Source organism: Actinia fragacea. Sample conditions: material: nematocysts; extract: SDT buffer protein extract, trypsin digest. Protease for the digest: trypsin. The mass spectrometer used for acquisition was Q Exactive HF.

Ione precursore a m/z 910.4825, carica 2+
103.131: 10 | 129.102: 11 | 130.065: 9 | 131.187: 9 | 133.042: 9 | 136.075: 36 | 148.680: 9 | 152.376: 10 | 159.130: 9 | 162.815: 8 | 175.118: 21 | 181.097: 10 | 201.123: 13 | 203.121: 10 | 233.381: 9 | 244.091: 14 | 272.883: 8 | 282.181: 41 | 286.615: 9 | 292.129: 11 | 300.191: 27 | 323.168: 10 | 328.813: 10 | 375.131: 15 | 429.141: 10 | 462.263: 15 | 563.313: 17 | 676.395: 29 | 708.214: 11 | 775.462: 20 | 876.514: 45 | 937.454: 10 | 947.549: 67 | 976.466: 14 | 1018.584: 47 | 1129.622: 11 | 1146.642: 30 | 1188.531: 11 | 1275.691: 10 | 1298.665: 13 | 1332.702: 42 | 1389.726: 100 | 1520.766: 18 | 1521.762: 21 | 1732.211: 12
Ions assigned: 1389.726 [y14]; 947.549 [y9]; 1018.584 [y10]; 876.514 [y8]; 1332.702 [y13]; 282.181 [b3-H2O]; 1146.642 [y11]; 676.395 [y6]; 300.191 [b3]; 175.118 [y1]; 1521.762 [y15 13C]; 775.462 [y7]; 1520.766 [y15]; 563.313 [y5]; 462.263 [y4]; 375.131 [internal-MGGE]; 244.091 [internal-GGE]; 201.123 [b2]; 1129.622 [y11-NH3]; 1275.691 [y12]
Possible peptides:
1. ISVMGGEQAATVLTTVSR - very strong
PTMs: none
Elemental formula: C76H134N22O27S
Calculated monoisotopic mass: 1818.9509 Da
Precursor mass error: -0.3 ppm
Intensity explained: 68%
Bond coverage: 14 of 17
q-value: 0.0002
Protein match: methylcrotonoyl-CoA carboxylase (LOC116288257, A0A6P8H3F4)
Position in protein: 472-489
Measured neutral mass: 1818.950 Da
Residues whose order the peaks leave open: I1-S2, T15-S17